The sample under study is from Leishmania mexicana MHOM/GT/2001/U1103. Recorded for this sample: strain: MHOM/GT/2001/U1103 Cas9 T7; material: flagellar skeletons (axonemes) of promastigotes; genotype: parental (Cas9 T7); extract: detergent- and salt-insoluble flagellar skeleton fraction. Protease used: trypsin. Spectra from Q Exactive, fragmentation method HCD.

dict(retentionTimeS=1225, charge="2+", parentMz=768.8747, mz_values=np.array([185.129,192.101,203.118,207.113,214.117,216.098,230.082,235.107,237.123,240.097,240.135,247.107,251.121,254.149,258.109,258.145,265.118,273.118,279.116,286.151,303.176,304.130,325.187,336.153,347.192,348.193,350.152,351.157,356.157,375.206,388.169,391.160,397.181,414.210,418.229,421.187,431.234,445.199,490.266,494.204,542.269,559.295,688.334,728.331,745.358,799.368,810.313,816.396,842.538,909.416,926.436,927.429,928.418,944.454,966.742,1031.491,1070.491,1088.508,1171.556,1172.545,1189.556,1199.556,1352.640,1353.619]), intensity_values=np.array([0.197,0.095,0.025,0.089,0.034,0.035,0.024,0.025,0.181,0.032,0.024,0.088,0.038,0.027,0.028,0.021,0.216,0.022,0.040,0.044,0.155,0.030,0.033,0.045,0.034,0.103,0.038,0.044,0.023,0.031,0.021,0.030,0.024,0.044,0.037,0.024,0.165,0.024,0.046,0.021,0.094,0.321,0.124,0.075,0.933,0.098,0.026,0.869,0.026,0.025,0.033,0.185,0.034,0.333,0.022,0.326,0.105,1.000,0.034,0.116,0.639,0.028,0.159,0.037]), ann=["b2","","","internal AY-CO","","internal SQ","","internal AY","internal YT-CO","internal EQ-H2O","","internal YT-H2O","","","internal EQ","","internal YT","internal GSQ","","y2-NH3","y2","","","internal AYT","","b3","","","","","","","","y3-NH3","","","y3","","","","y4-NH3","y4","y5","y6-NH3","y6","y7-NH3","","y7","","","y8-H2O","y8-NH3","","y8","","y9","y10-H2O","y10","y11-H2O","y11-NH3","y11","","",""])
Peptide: LAYTGSQAGEQQQR
Probability correct: 99%
Theoretical neutral mass: 1535.7328 Da; Error: +1.3 ppm; Cleavages seen: 11 of 13; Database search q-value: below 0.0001